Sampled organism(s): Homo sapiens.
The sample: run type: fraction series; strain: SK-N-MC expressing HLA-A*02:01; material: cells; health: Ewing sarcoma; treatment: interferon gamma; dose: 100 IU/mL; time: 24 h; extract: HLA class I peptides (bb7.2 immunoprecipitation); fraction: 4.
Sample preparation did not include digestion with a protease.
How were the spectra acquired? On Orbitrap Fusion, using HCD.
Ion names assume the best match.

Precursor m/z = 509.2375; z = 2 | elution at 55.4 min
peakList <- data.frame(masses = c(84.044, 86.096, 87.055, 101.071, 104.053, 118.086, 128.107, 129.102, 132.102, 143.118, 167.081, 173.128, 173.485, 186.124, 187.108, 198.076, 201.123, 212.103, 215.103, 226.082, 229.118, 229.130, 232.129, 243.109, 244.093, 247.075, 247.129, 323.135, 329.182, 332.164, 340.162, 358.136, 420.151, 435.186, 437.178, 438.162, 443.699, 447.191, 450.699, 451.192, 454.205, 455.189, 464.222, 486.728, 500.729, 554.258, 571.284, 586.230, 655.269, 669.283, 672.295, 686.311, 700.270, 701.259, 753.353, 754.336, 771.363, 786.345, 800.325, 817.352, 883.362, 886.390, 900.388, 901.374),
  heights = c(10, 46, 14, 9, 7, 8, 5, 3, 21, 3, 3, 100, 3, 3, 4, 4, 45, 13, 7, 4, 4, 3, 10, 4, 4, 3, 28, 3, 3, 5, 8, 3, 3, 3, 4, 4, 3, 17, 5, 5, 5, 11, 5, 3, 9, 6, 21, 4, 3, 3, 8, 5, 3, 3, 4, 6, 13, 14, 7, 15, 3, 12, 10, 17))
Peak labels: {"immonium Q-NH3": 84.044, "immonium L/I": 86.096, "immonium N": 87.055, "immonium Q": 101.071, "immonium M": 104.053, "y1": 118.086, "a2": 173.128, "b2": 201.123, "int. PN": 212.103, "y2-NH3": 215.103, "y2": 232.129, "int. NQ": 243.109, "int. MD": 247.075, "b3": 332.164, "int. PNQ": 340.162, "b4": 447.191, "int. PNQN": 454.205, "int. DPNQ": 455.189, "precursor-NH3^2+": 500.729, "y5-NH3": 554.258, "y5": 571.284, "y6-NH3": 669.283, "y6": 686.311, "b7": 786.345, "y7-NH3": 800.325, "y7": 817.352, "b8-NH3": 883.362, "b8": 900.388}
Proposed sequence: SIMDPNQNV [confident, 99%]
Theoretical neutral mass: 1016.4597 Da; Precursor mass error: +0.7 ppm; Matched intensity: 67%; Backbone bonds with an ion: 5 of 8; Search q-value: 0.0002; Observed mass: 1016.460 Da